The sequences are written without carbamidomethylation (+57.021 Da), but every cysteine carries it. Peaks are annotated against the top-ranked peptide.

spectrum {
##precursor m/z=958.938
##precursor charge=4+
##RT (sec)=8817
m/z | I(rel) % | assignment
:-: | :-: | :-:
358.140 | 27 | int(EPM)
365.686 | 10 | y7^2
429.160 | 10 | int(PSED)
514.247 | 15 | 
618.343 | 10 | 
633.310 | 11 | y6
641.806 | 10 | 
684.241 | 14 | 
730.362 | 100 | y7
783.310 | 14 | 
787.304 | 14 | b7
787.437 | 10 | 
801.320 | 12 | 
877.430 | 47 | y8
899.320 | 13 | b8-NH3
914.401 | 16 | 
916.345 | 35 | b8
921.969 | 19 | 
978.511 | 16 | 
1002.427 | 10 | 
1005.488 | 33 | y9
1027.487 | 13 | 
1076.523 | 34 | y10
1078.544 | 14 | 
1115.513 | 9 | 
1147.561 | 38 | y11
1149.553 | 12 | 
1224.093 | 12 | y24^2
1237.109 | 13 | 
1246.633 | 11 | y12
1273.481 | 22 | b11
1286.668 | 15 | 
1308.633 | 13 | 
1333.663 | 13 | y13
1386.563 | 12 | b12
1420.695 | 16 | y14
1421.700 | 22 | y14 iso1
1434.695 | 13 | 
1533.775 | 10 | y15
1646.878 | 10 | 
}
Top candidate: VAEDENEEPMEIPSEDDGTVLLSSVAAQFPGACGLR
Conf.: 0.90
Intensity explained: 65%
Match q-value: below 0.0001
Neutral mass: 3831.723 Da
Order not shown by the fragments: V1-E7, P9-E11, P13-L21, G31-R36

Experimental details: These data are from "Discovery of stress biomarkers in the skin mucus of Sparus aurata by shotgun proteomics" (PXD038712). Species: Sparus aurata. Sample details: material: skin mucus; treatment: hypoxia. Cleavage enzyme: trypsin. Data were collected on Q Exactive.